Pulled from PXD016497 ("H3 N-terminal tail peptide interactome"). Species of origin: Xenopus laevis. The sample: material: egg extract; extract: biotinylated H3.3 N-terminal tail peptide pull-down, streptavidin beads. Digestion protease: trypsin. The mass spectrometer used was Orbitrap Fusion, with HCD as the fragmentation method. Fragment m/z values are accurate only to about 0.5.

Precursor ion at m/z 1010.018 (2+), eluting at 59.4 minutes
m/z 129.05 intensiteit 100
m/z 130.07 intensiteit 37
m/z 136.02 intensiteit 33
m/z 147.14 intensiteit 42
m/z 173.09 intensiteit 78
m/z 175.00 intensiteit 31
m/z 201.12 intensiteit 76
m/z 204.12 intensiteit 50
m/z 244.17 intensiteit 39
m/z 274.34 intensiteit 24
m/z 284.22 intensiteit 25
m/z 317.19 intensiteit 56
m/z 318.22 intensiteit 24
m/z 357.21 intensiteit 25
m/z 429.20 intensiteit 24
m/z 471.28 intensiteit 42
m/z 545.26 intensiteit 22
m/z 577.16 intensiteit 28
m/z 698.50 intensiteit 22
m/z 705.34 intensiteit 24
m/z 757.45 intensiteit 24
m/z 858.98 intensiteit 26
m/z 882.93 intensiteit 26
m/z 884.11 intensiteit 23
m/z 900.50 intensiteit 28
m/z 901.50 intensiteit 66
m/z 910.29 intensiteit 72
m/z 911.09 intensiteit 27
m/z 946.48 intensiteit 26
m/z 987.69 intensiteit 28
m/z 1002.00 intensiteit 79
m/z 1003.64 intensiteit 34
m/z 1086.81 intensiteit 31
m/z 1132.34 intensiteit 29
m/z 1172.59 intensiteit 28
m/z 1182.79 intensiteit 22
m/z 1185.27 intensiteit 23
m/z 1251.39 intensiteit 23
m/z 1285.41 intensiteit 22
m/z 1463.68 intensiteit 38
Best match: TVIDDSSESGKPMELIIGK
How sure: highly likely, 90%
Mods: none
Molecular formula: C86H147N21O32S
Matched intensity: 43%
Cleavages seen: 7 of 18
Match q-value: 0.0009
From protein: AH receptor-interacting protein (aip.L, A0A1L8FKJ6)
Protein positions: 47-65
Organism: Xenopus laevis
Observed mass: 2018.021 Da
Peaks accounted for:
129.05 → y(1)-H2O
147.14 → y(1)
173.09 → a(2)
201.12 → b(2)
204.12 → y(2)
317.19 → y(3)
429.20 → b(4)
900.50 → y(8)
910.29 → y(17)^2
1002.00 → parent-NH3^2
1172.59 → y(11)